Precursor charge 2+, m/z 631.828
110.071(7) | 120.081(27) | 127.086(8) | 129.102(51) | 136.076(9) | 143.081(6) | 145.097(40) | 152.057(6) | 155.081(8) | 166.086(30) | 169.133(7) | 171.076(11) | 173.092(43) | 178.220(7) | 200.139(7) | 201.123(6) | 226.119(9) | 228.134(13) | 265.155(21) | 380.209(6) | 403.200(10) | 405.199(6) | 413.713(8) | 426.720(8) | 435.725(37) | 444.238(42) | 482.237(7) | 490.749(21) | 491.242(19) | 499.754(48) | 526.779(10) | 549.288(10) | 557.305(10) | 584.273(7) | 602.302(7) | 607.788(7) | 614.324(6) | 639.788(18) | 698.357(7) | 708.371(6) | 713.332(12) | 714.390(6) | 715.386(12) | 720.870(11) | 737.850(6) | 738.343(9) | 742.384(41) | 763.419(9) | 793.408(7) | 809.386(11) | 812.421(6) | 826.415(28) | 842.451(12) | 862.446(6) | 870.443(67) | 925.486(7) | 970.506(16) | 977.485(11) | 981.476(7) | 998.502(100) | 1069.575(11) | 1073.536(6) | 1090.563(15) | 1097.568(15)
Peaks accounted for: 998.50 (b9+) | 870.44 (b8+) | 499.75 (b9++) | 173.09 (b2+) | 742.38 (b7+) | 145.10 (a2+) | 435.73 (b8++) | 166.09 (y1+) | 120.08 (immonium F) | 490.75 (b9-H2O++) | 265.16 (y2+) | 491.24 (b9-NH3++) | 970.51 (a9+) | 1090.56 (y9+) | 1097.57 (b10+) | 228.13 (QV internal) | 842.45 (a8+) | 1069.58 (a10+) | 977.49 (y8+) | 557.31 (b5+) | 549.29 (b10++) | 426.72 (b8-H2O++) | 155.08 (b2-H2O+) | 981.48 (b9-NH3+) | 200.14 (QV-CO internal) | 614.32 (b6+) | 714.39 (a7+) | 862.45 (y7+) | 1073.54 (y9-NH3+)
Leading candidate: TALDRGQQQVF - 0.99
Mods: none | Chemical formula: C54H87N17O18 | Monoisotopic mass: 1261.6415 Da | Intensity explained: 63% | Cleavages seen: 9 of 10 | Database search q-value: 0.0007 | Protein match: Trifunctional enzyme subunit alpha, mitochondrial (HADHA, P40939) | Location: 395-405 | Protein's organism: Homo sapiens | Observed mass: 1261.641 Da | Stretches of unproven order: T1-A2

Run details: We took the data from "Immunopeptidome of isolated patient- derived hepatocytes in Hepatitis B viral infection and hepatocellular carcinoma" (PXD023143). The sample comes from Homo sapiens. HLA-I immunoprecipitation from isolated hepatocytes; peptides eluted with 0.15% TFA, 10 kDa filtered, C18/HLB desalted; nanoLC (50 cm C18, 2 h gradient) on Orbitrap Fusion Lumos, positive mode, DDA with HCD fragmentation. Recorded for this sample: extract: HLA-I bound peptides (immunoprecipitation). Take into account that no protease digestion was applied to these peptides. Fragmentation: HCD; instrument: Orbitrap Fusion Lumos.